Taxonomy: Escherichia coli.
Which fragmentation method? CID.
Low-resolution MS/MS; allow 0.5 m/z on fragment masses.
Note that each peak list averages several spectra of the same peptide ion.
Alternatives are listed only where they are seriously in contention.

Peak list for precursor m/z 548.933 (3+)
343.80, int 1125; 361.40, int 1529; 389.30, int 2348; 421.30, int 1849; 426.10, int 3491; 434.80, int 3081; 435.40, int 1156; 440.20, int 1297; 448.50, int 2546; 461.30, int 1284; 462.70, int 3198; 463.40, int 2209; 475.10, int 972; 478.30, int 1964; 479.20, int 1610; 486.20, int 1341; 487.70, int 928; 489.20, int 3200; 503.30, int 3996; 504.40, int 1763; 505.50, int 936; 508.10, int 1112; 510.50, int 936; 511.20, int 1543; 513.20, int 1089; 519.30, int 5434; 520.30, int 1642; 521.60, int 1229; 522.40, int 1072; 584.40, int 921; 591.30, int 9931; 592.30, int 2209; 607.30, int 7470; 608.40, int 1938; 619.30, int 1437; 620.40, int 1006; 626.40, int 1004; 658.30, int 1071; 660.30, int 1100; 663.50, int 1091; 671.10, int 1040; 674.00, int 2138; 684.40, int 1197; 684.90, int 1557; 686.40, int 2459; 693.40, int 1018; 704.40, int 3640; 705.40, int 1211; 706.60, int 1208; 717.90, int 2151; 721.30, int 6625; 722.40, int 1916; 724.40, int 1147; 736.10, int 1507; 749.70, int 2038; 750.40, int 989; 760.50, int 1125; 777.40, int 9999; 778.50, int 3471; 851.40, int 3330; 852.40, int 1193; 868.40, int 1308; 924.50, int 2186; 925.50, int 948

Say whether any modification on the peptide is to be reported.
Yes. Modification list: oxidation on M11.

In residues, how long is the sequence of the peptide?
Its length is 13 residues.

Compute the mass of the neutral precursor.
The neutral mass is 1643.777 Da, from (m/z − 1.00728) × 3.

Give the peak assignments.
421.30 (y3 +M(+15.99)VR) | 607.30 (y5 +GE) | 721.30 (y6 +N) | 361.40 (y6++) | 868.40 (y7 +F) | 434.80 (y7++) | 584.40 (y9++ +IW) | 478.30 (b4) | 591.30 (b5 +I) | 777.40 (b6 +W) | 389.30 (b6++) | 924.50 (b7 +F) | 462.70 (b7++) | 686.40 (b11++) | 736.10 (b12++ +V) | 592.30 (b5 iso1) | 608.40 (y5 iso1) | 722.40 (y6 iso1) | 778.50 (b6 iso1) | 925.50 (b7 iso1)

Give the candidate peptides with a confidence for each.
1) KADYIWFNGEM(+15.99)VR, probability 99%